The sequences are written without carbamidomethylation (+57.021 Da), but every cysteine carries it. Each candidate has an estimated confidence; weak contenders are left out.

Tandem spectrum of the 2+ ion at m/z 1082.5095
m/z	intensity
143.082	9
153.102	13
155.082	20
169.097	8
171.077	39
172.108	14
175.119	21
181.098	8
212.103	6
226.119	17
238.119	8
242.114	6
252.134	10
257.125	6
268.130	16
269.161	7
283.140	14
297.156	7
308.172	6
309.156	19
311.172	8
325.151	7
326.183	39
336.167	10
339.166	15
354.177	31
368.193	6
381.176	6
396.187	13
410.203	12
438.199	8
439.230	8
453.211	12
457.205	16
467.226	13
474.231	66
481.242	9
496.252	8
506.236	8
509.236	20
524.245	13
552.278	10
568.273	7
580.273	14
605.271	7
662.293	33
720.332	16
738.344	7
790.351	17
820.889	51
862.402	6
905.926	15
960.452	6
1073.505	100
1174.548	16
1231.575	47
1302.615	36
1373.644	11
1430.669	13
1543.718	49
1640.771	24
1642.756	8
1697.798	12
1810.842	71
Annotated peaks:
175.119 y1
474.231 y4
605.271 y5
662.293 y6
790.351 y7
960.452 y9
1073.505 y10
1174.548 y11
1231.575 y12
1302.615 y13
1373.644 y14
1430.669 y15
1543.718 y16
1640.771 y17
820.889 y17++
1697.798 y18
1810.842 y19
905.926 y19++
155.082 b2
226.119 b3
283.140 b4
354.177 b5
467.226 b6
524.245 b7
862.402 b11
457.205 y4-NH3
336.167 b5-H2O
506.236 b7-H2O
326.183 a5
439.230 a6
496.252 a7
143.082 int AA
169.097 int PA
171.077 int P[+15.9949]G
242.114 int GAP[+15.9949]
257.125 int GAAG
268.130 int P[+15.9949]GP
297.156 int PAGA
325.151 int GPP[+15.9949]G
339.166 int AP[+15.9949]GP
381.176 int P[+15.9949]GPP[+15.9949]
410.203 int PAGAP[+15.9949]
438.199 int P[+15.9949]GPP[+15.9949]G
509.236 int P[+15.9949]GPP[+15.9949]GA
Putative peptide: GPAGAP[+15.9949]GPP[+15.9949]GAAGTP[+15.9949]GLQGMP[+15.9949]GER (confidence 75%); else something unlisted (confidence 25%)
Precursor neutral mass: 2163.004 Da

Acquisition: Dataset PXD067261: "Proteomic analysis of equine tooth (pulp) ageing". Organism: Equus caballus. Recorded for this sample: material: dental pulp of cheek tooth; extract: guanidine hydrochloride extract. Digest: trypsin. Instrument | Q Exactive HF.